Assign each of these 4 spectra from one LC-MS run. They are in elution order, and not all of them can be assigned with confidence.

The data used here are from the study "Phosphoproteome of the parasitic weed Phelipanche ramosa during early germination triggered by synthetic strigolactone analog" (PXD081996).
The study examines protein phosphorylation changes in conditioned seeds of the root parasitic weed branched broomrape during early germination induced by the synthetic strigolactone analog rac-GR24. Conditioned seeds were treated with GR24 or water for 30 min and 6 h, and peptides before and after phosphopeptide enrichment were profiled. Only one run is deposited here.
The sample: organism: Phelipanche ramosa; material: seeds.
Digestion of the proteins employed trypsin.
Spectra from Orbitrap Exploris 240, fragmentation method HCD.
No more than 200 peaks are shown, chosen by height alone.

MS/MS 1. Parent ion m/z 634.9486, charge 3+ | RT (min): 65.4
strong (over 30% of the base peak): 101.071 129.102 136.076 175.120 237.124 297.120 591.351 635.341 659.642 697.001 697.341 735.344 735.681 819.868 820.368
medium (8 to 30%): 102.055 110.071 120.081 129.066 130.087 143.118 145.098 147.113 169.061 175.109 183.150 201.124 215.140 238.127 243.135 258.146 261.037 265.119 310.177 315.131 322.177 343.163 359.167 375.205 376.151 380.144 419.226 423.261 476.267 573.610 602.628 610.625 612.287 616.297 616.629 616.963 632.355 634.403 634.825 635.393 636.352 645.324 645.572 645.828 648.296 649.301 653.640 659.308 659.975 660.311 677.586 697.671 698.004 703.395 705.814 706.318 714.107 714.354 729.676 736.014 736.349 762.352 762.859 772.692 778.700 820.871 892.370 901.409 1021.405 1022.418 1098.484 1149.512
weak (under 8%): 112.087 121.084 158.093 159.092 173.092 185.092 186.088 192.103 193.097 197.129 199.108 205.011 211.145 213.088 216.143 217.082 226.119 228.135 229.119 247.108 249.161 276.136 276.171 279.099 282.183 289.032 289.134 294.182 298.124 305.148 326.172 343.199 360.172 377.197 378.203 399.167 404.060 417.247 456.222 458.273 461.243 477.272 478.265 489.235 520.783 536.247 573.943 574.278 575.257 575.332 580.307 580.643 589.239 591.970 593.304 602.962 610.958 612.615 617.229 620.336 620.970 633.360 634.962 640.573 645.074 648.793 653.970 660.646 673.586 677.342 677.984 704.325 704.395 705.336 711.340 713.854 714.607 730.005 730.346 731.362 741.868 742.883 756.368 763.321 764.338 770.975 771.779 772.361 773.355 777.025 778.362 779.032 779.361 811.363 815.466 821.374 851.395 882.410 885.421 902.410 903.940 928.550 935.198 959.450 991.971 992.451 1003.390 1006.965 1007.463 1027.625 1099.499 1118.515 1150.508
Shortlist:
  TYDLNFKEEN(deam)NDGSQK - strong
Chemical formula: C80H119N21O33
Calculated monoisotopic mass: 1901.8279 Da
Error: -2.1 ppm
Bond coverage: 11 of 15
Order not shown by the fragments: N5-F6, N11-D12, G13-Q15
Fragment ions: 147.113 y1, 419.226 y4, 648.296 y6, 763.321 y7, 892.370 y8, 1021.405 y9, 1149.512 y10, 575.257 y10++, 705.814 y12++, 762.352 y13++, 819.868 y14++, 901.409 y15++, 265.119 b2, 380.144 b3, 129.102 y1-H2O, 130.087 y1-NH3, 258.146 y2-NH3, 173.092 y3-NH3++, 1003.390 y9-H2O, 811.363 y14-NH3++, 247.108 b2-H2O, 237.124 a2, 343.163 int DLN, 375.205 int LNF, 101.071 immonium Q, 102.055 immonium E, 120.081 immonium F, 136.076 immonium Y, 121.084 immonium F isotope, 238.127 a2 isotope, 706.318 y12++ isotope, 762.859 y13++ isotope, 820.368 y14++ isotope, 820.871 y14++ 2nd isotope, 821.374 y14++ 3rd isotope, 1150.508 y10 isotope

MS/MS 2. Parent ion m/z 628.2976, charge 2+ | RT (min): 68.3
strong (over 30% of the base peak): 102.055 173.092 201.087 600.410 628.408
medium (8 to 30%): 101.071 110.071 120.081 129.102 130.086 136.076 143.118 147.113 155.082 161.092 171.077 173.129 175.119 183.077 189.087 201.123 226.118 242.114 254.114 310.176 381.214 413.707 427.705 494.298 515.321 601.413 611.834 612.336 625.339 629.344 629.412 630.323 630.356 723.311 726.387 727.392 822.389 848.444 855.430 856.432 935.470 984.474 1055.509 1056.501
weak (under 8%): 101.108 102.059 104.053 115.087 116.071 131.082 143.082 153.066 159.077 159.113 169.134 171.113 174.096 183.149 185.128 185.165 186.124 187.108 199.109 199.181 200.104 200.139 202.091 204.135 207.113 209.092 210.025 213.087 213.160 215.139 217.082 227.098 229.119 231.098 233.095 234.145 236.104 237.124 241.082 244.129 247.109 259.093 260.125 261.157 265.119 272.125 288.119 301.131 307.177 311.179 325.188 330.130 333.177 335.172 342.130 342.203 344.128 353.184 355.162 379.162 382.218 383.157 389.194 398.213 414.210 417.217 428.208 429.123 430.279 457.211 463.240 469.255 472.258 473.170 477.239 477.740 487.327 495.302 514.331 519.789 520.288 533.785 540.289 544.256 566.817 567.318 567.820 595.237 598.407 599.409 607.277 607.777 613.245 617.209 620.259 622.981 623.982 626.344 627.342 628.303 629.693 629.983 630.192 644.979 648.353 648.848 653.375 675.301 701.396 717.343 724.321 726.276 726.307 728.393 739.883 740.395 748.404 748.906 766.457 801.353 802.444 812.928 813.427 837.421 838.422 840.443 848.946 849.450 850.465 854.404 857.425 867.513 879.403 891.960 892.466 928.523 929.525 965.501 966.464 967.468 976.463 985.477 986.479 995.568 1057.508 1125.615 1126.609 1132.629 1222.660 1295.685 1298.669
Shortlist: unassigned

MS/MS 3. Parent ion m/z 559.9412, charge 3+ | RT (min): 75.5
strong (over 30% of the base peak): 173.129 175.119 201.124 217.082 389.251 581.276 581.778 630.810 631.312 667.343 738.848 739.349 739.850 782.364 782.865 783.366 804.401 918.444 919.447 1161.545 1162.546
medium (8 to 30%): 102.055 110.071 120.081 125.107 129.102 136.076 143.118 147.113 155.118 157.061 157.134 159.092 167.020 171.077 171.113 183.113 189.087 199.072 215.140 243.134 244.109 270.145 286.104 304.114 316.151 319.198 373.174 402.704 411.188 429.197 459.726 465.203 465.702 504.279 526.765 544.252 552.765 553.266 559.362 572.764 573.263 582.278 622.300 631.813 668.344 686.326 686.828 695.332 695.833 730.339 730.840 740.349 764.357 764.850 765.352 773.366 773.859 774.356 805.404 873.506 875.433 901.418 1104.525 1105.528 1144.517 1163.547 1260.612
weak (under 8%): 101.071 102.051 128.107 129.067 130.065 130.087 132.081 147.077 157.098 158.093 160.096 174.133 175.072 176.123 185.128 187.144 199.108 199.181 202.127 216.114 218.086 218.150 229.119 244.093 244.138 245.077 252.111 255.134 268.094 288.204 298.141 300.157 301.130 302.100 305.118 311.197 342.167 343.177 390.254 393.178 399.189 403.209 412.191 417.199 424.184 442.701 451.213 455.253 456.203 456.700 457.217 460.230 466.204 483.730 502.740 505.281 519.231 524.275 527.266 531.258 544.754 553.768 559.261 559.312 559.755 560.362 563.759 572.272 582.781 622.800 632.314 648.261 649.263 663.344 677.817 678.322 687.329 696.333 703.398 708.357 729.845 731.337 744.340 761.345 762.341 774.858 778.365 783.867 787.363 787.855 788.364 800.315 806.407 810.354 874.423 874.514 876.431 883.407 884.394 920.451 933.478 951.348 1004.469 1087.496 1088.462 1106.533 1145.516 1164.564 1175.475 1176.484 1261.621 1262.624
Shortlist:
  LSSEVGWNHYDTIR with an M+1 precursor - very strong
Chemical formula: C74H109N21O24
Calculated monoisotopic mass: 1675.7954 Da
Bond coverage: 13 of 13
Order not shown by the fragments: none
Fragment ions: 175.119 y1, 288.204 y2, 389.251 y3, 504.279 y4, 667.343 y5, 804.401 y6, 402.704 y6++, 918.444 y7, 459.726 y7++, 1104.525 y8, 552.765 y8++, 1161.545 y9, 581.276 y9++, 1260.612 y10, 630.810 y10++, 695.332 y11++, 738.848 y12++, 782.364 y13++, 201.124 b2, 417.199 b4, 158.093 y1-NH3, 901.418 y7-NH3, 451.213 y7-NH3++, 1087.496 y8-NH3, 544.252 y8-NH3++, 1144.517 y9-NH3, 572.272 y9-H2O++, 572.764 y9-NH3++, 622.300 y10-NH3++, 686.326 y11-H2O++, 729.845 y12-H2O++, 730.339 y12-NH3++, 773.366 y13-H2O++, 183.113 b2-H2O, 270.145 b3-H2O, 399.189 b4-H2O, 173.129 a2, 129.102 int VG-CO, 147.077 int SS-CO, 157.061 int SS-H2O, 157.098 int VG, 175.072 int SS, 187.144 int TI-CO, 189.087 int SE-CO, 199.072 int SE-H2O, 215.140 int TI, 216.114 int GW-CO, 217.082 int SE, 229.119 int EV, 244.109 int GW, 252.111 int NH, 286.104 int SSE-H2O, 298.141 int SEV-H2O, 301.130 int WN, 304.114 int SSE, 316.151 int SEV, 343.177 int VGW, 373.174 int SEVG, 457.217 int VGWN, 102.055 immonium E, 110.071 immonium H, 136.076 immonium Y, 159.092 immonium W, 160.096 immonium W isotope, 174.133 a2 isotope, 176.123 y1 isotope, 202.127 b2 isotope, 218.086 int SE isotope, 305.118 int SSE isotope, 390.254 y3 isotope, 403.209 y6++ isotope, 460.230 y7++ isotope, 505.281 y4 isotope, 544.754 y8-NH3++ isotope, 553.266 y8++ isotope, 553.768 y8++ 2nd isotope, 573.263 y9-NH3++ isotope, 581.778 y9++ isotope, 582.278 y9++ 2nd isotope, 582.781 y9++ 3rd isotope, 622.800 y10-NH3++ isotope, 631.312 y10++ isotope, 631.813 y10++ 2nd isotope, 632.314 y10++ 3rd isotope, 668.344 y5 isotope, 686.828 y11-H2O++ isotope, 687.329 y11-H2O++ 2nd isotope, 695.833 y11++ isotope, 696.333 y11++ 2nd isotope, 730.840 y12-NH3++ isotope, 731.337 y12-NH3++ 2nd isotope, 739.349 y12++ isotope, 739.850 y12++ 2nd isotope, 740.349 y12++ 3rd isotope, 782.865 y13++ isotope, 783.366 y13++ 2nd isotope, 783.867 y13++ 3rd isotope, 805.404 y6 isotope, 806.407 y6 2nd isotope, 919.447 y7 isotope, 920.451 y7 2nd isotope, 1105.528 y8 isotope, 1106.533 y8 2nd isotope, 1145.516 y9-NH3 isotope, 1162.546 y9 isotope, 1163.547 y9 2nd isotope, 1261.621 y10 isotope, 1262.624 y10 2nd isotope

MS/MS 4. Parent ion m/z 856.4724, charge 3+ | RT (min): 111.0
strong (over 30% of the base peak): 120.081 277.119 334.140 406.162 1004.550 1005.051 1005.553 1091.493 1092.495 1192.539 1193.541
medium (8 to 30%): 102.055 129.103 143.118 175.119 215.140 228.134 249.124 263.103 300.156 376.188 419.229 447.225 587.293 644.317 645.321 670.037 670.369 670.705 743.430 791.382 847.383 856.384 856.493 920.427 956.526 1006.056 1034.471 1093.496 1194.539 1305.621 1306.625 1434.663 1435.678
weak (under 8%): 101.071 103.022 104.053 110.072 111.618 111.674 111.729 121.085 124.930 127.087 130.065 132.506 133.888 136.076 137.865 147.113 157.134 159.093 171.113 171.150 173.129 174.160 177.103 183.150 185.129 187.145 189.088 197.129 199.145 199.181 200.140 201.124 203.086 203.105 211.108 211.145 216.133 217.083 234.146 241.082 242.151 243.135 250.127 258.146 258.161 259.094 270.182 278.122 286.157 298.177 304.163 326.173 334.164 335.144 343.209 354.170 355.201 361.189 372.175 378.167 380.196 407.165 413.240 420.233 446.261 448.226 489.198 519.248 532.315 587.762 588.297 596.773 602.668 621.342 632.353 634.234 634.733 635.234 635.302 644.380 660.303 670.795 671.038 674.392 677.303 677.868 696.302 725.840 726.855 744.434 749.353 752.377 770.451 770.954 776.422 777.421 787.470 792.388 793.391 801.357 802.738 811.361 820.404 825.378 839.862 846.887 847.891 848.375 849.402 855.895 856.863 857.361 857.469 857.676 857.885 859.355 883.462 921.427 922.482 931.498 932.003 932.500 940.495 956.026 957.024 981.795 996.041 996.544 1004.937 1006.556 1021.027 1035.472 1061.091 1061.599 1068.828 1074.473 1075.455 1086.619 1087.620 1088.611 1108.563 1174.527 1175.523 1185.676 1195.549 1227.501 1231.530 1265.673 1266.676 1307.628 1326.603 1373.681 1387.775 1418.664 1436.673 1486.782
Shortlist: unknown